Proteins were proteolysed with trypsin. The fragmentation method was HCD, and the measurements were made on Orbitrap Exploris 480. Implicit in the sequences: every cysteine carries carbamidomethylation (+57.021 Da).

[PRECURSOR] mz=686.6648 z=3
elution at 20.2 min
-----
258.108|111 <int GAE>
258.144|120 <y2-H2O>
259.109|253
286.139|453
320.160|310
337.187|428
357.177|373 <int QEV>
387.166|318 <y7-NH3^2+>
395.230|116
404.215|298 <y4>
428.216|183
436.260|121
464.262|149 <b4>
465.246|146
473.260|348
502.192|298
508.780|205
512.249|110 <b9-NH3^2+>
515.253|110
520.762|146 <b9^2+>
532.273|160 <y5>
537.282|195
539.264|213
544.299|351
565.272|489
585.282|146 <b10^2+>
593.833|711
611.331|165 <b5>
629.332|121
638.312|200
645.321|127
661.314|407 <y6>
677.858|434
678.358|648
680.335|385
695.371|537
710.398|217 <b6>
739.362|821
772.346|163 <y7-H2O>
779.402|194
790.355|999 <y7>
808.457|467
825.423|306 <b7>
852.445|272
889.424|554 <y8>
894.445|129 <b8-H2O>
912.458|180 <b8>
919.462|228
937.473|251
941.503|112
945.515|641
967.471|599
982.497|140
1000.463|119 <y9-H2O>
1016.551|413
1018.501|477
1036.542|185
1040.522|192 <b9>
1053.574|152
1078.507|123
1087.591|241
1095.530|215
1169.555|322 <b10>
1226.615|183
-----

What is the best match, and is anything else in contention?
VNLHFVDSQEVEEQGAEK (prob. 0.99)
Further peaks fit a co-eluting peptide: EFQDITNETFK, 2+, precursor 686.33. Ions: y3 = 395.230, y5 = 638.312, y6 = 739.362, y7 = 852.445, y8 = 967.471, y9 = 1095.530